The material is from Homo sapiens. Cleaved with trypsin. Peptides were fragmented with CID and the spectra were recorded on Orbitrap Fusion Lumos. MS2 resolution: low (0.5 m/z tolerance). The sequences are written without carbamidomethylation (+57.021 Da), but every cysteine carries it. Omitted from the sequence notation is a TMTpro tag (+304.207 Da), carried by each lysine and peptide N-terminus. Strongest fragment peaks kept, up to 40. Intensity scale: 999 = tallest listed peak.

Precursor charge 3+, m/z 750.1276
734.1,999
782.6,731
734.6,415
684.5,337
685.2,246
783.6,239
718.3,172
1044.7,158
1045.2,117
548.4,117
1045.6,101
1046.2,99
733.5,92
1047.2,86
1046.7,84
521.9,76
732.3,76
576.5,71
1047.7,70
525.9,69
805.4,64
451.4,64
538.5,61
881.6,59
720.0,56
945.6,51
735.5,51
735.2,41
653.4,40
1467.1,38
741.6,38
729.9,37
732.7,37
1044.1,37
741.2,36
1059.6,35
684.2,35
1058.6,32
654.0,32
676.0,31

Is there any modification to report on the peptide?
No modification to report.

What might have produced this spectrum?
KITVTSEVPFSK - 99%

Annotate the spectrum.
y(1) (451.4), b(4)^2+ (525.9), y(2) (538.5), b(5)^2+ (576.5), b(7)^2+ (684.5), b(8)^2+ (734.1), y(4) (782.6), y(4) isotope (783.6), y(5) (881.6), b(8) (1467.1)

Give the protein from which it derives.
Large ribosomal subunit protein eL22 (RPL22, P35268), residues 69 to 80.

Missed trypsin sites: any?
1 missed: after K1.

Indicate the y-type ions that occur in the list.
y1, y2, y4 and y5.